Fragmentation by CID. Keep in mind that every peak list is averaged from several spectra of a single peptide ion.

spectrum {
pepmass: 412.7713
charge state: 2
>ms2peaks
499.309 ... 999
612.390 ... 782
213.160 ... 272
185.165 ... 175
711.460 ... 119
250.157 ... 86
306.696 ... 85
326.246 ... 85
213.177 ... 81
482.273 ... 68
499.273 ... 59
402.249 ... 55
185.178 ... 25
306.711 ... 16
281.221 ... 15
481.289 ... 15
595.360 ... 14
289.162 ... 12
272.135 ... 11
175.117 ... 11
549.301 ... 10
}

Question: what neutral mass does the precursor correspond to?
823.528 Da, where the mass equals 2 times (m/z − 1.00728).

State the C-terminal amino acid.
That is arginine (R).

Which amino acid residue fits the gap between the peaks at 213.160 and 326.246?
The step is 113.086; leucine or isoleucine (L/I) has residue mass 113.084 and matches it.

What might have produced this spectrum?
1. LVIPLNR	high, 99%

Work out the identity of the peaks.
175.117 [y1], 289.162 [y2], 402.249 [y3], 499.309 [y4], 250.157 [y4^2], 612.390 [y5], 306.696 [y5^2], 711.460 [y6], 213.160 [b2], 326.246 [b3], 272.135 [y2-NH3], 481.289 [y4-H2O], 482.273 [y4-NH3], 595.360 [y5-NH3], 185.165 [a2]